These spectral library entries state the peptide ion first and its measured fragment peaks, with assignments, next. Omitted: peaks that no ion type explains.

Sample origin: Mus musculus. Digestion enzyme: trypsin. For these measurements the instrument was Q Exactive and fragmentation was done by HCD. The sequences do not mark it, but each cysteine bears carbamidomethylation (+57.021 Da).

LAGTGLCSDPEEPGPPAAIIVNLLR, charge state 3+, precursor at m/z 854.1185
227.102 : 20 <internal-PE>
242.149 : 19 <b3+>
337.185 : 9 <internal-PPAA>
356.144 : 16 <internal-PEE>
420.223 : 12 <internal-PGPPA>
491.259 : 10 <internal-PGPPAA>
495.293 : 9 <b6-H2O+>
515.327 : 9 <y4+>
540.348 : 9 <y10++>
588.874 : 100 <y11++>
614.396 : 26 <y5+>
665.911 : 27 <y13++>
727.480 : 36 <y6+>
840.564 : 30 <y7+>
857.378 : 10 <b9-H2O+>
875.386 : 27 <b9+>
892.476 : 12 <y17-NH3++>
911.603 : 37 <y8+>
982.639 : 20 <y9+>
1079.689 : 89 <y10+>
1101.491 : 10 <b11+>
1176.750 : 25 <y11+>
1230.525 : 20 <b12+>
1330.822 : 30 <y13+>
1384.599 : 9 <b14+>
Estimated probability: 0.99

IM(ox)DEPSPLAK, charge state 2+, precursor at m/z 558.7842
84.045 : 18 <Imm-E-H2O>
84.081 : 23 <Imm-K-NH3>
86.097 : 100 <Imm-L/I>
102.055 : 11 <Imm-E>
129.102 : 28 <y1-H2O+>
130.086 : 12 <y1-NH3+>
147.112 : 22 <y1+>
197.127 : 10 <b2-CH4SO+>
201.123 : 8 <y2-NH3+>
218.149 : 11 <y2+>
261.127 : 11 <b2+>
376.153 : 6 <b3+>
428.286 : 18 <y4+>
612.368 : 32 <y6+>
741.406 : 7 <y7+>
856.437 : 20 <y8+>
1003.473 : 7 <y9+>
Estimated probability: 0.99